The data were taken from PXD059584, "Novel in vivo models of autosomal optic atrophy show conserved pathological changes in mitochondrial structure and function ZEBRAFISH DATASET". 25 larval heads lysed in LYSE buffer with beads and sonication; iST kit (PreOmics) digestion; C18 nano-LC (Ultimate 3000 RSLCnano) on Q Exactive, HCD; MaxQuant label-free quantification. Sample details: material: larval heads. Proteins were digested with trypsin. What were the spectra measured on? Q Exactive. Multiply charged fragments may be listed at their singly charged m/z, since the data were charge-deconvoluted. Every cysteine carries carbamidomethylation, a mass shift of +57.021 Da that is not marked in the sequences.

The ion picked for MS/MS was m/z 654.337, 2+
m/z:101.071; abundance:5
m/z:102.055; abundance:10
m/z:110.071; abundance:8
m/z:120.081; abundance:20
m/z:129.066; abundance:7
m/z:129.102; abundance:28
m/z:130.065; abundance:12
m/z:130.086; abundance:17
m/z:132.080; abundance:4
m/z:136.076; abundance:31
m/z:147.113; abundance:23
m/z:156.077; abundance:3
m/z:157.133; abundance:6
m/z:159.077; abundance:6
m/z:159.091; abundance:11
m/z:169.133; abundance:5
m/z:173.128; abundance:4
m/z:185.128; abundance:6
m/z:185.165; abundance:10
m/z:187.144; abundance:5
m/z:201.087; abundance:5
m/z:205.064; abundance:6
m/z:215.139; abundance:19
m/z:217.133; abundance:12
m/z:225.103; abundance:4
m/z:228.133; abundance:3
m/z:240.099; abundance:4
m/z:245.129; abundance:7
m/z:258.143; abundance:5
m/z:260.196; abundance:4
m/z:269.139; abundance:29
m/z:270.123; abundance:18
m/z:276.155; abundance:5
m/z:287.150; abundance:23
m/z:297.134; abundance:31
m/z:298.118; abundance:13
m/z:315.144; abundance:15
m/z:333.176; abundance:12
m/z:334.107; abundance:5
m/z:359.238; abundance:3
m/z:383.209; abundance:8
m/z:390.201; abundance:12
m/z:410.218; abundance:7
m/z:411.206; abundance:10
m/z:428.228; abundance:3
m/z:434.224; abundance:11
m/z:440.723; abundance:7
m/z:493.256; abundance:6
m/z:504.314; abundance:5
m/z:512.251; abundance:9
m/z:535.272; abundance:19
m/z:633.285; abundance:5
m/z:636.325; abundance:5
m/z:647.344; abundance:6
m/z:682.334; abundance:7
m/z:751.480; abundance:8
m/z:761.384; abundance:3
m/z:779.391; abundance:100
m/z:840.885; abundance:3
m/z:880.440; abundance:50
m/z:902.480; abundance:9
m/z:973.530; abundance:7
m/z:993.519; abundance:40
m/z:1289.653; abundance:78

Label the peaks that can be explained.
147.113 -> y_1 +K; 276.155 -> y_2 +E; 333.176 -> y_3 +G; 434.224 -> y_4 +T; 535.272 -> y_5 +T; 682.334 -> y_6 +F; 779.391 -> y_7 +P; 390.201 -> y_7++; 880.440 -> y_8 +T; 440.723 -> y_8++; 993.519 -> y_9 +I; 315.144 -> b_2 +QW; 428.228 -> b_3 +I; 129.102 -> y_1-H2O; 130.086 -> y_1-NH3; 258.143 -> y_2-H2O; 761.384 -> y_7-H2O; 297.134 -> b_2-H2O; 298.118 -> b_2-NH3; 410.218 -> b_3-H2O; 411.206 -> b_3-NH3; 512.251 -> b_4-NH3; 101.071 -> a_1; 287.150 -> a_2; 159.077 -> TG internal; 187.144 -> IT-CO internal; 215.139 -> IT internal; 217.133 -> PF-CO internal; 245.129 -> PF internal; 633.285 -> PFTTGE internal; 102.055 -> E immonium; 120.081 -> F immonium; 159.091 -> W immonium

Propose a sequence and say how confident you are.
  QWITPFTTGEK, very strong

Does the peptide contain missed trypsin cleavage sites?
The peptide contains none.